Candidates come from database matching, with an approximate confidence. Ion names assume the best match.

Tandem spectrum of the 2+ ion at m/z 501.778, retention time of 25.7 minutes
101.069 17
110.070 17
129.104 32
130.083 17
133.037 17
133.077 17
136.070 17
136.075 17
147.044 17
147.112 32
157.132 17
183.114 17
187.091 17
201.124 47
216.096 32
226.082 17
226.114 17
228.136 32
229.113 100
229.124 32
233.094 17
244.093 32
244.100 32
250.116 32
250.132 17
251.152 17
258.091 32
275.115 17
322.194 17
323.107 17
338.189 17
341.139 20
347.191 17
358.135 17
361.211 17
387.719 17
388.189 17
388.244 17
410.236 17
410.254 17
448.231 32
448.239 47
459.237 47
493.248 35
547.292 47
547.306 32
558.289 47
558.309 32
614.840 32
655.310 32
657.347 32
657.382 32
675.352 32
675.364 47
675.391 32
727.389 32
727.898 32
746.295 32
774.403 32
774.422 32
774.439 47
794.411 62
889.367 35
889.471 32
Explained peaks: 147.112 -> y1+ | 361.211 -> y3+ | 448.239 -> y4+ | 547.306 -> y5+ | 675.364 -> y6+ | 338.189 -> y6++ | 774.439 -> y7+ | 387.719 -> y7++ | 889.471 -> y8+ | 229.113 -> b2+ | 129.104 -> y1-H2O+ | 130.083 -> y1-NH3+ | 657.347 -> y6-H2O+ | 201.124 -> a2+ | 493.248 -> precursor-NH3++ | 101.069 -> imm. Q
Putative peptide: LDVQVSDVK
Probability correct: 0.99
Elemental formula: C43H75N11O16; Calculated mass: 1001.5393 Da; Explained intensity: 31%; Cleavages seen: 7 of 8; Species: Lolium multiflorum; Neutral mass: 1001.541 Da; Order taken from the database: D7-V8

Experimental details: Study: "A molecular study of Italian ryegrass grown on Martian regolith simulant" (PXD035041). The biological source of the sample is Lolium multiflorum. Sample details: material: root. For digestion, trypsin was used. The spectra were recorded on TripleTOF 6600.